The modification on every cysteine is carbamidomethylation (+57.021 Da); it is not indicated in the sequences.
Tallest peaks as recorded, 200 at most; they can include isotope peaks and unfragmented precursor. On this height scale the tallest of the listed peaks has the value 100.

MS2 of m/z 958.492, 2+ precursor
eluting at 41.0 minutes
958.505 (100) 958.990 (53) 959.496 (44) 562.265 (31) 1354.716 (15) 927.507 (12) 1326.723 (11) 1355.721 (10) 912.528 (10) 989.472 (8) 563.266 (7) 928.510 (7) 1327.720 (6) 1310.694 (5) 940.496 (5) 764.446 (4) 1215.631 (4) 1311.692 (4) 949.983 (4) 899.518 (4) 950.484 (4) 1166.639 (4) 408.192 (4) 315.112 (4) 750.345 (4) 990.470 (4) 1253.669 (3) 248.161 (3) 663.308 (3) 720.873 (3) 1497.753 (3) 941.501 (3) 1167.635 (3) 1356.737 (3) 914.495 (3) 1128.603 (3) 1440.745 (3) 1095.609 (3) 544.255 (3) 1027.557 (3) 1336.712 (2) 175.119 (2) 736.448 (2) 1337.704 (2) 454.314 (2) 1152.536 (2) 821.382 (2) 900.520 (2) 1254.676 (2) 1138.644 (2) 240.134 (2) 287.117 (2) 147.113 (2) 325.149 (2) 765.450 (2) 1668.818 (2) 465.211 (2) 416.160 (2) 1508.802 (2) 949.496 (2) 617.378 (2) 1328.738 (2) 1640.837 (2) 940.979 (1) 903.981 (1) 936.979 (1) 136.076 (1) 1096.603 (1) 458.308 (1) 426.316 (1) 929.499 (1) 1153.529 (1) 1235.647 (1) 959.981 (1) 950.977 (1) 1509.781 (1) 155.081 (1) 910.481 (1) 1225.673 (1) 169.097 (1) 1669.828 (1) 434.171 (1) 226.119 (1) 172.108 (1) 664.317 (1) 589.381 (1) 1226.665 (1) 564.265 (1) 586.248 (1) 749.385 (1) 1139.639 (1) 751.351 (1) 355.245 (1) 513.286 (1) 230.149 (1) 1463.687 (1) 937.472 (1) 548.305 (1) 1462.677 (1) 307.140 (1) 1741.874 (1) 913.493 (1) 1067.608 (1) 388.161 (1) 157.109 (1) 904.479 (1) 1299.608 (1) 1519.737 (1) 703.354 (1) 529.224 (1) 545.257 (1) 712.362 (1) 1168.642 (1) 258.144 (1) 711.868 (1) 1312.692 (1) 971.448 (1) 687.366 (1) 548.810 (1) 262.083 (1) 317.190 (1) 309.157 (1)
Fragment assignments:
136.08: immonium Y
147.11: y1
155.08: PG internal
169.10: PA internal
230.15: y2-H2O
240.13: PAA internal
248.16: y2
262.08: CT internal
315.11: PGC internal
355.25: b3
408.19: y3
416.16: TPGC internal
426.32: a4
454.31: b4
465.21: y4
544.26: y5-H2O
545.26: y5-H2O 13C
548.31: b9++
548.81: b9++ 13C
562.27: y5
563.27: y5 13C
564.27: y5 13C2
589.38: a5
617.38: b5
663.31: y6
664.32: y6 13C
736.45: a6
750.35: y7
751.35: y7 13C
764.45: b6
765.45: b6 13C
821.38: y8
899.52: a7
900.52: a7 13C
910.48: b7-NH3
927.51: b7
928.51: b7 13C
949.98: precursor-NH3++
950.48: precursor-NH3++ 13C
950.98: precursor-NH3++ 13C2
989.47: y10
990.47: y10 13C
1067.61: a9
1095.61: b9
1096.60: b9 13C
1138.64: a10
1139.64: a10 13C
1152.54: y11
1166.64: b10
1167.64: b10 13C
1168.64: b10 13C2
1225.67: a11
1235.65: b11-H2O
1253.67: b11
1254.68: b11 13C
1299.61: y12
1326.72: a12
1327.72: a12 13C
1336.71: b12-H2O
1337.70: b12-H2O 13C
1354.72: b12
1355.72: b12 13C
1462.68: y13
1463.69: y13 13C
1508.80: b14
1640.84: a15
1668.82: b15
1669.83: b15 13C
1741.87: y16-H2O
Suggested sequence: RVVVYFYPAASTPGCTK (99%)
Modifications: only the fixed ones; Chemical formula: C88H134N22O24S
Further peaks fit a co-eluting peptide: VGTYGPQSTDPTQQGLLR, 2+, precursor 959.49. Ions: y1 175.12, b3 258.14, y4 458.31, y8 912.53, y9 1027.56, y10 1128.60, y11 1215.63, y13 1440.75

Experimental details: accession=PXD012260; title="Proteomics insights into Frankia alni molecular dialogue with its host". The sample was obtained from Frankia alni ACN14a. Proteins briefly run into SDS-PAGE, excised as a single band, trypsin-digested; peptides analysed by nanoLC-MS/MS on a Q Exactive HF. Recorded for this sample: strain: ACN14a. Protein digestion was performed with trypsin.